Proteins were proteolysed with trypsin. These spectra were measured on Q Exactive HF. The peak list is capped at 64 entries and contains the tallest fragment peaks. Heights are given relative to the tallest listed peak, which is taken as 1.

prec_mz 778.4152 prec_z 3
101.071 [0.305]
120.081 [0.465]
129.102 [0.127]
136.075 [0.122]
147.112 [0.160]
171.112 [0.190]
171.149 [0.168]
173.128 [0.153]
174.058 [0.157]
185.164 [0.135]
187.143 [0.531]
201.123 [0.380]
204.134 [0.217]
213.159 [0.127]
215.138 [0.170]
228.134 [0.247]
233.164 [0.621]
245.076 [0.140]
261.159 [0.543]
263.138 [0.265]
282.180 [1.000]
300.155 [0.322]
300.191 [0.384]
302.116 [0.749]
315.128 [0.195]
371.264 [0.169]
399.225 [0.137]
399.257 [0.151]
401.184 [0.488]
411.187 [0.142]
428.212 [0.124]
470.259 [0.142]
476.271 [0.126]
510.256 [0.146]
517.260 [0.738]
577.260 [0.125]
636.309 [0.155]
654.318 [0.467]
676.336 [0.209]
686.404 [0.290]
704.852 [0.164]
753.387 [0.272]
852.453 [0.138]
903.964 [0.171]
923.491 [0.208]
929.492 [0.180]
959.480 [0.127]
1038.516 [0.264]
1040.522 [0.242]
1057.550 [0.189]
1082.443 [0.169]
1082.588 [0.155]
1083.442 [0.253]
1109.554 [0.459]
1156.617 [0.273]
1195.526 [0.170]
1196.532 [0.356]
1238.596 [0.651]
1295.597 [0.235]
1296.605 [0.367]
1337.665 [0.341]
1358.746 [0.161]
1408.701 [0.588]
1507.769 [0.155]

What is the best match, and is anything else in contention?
{"LSVVQGELVAVEAN(deam)AVVHPTDGK": "very high, 99%"}

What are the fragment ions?
282.18 is b3-18, 517.26 is y5, 1238.60 is y12, 1408.70 is y14, 654.32 is y6, 1109.55 is y11, 300.19 is b3, 201.12 is b2, 1337.67 is y13, 300.16 is int(GEL), 101.07 is immonium Q, 753.39 is y7, 1038.52 is y10, 228.13 is int(VQ), 204.13 is y2, 923.49 is y9, 315.13 is int(QGE), 171.11 is int(VA), 903.96 is y18^2, 371.26 is a4, 704.85 is y14^2, 147.11 is y1, 1507.77 is y15, 636.31 is y6-18, 173.13 is a2, 399.26 is b4, 852.45 is y8, 399.23 is int(GELV), 185.16 is int(LV-28), 129.10 is y1-18, 959.48 is y19-17^2, 213.16 is int(LV), 428.21 is int(QGEL)

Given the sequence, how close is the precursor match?
Error -1.6 ppm vs. calculated m/z 778.4164.

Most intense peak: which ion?
m/z 282.180 is identified as b3-18, representing the first 3 residues (LSV), charge 1+ after loss of water.